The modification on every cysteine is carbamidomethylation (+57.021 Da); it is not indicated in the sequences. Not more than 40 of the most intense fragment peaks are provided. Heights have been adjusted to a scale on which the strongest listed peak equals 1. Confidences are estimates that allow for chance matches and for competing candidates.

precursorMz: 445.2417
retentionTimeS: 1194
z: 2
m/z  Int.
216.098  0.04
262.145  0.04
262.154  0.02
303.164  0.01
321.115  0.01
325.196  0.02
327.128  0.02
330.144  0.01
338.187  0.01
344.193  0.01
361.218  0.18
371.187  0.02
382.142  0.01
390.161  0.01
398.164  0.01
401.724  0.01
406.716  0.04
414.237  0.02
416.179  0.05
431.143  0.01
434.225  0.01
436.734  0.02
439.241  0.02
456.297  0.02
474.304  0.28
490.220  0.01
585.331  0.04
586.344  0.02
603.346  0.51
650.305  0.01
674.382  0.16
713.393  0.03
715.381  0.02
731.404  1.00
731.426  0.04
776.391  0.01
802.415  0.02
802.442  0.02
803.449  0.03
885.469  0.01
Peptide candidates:
  SAGAEIVSR (confidence 99%)
Calculated mass: 888.4665 Da; Explained intensity: 84%; Stretches of unproven order: S8-R9
Fragment assignments: 216.098 = b3, 262.154 = y2, 344.193 = y3-17, 361.218 = y3, 398.164 = b5-18, 401.724 = y8^2, 416.179 = b5, 456.297 = y4-18, 474.304 = y4, 585.331 = y5-18, 603.346 = y5, 674.382 = y6, 713.393 = y7-18, 731.404 = y7, 802.442 = y8

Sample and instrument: Organism: Candidatus Lokiarchaeum ossiferum. Recorded for this sample: material: formaldehyde-crosslinked cell lysate; treatment: IgG beads (control); extract: immunoprecipitation, on-bead digest. The proteins had been digested by trypsin. Instrument = timsTOF HT.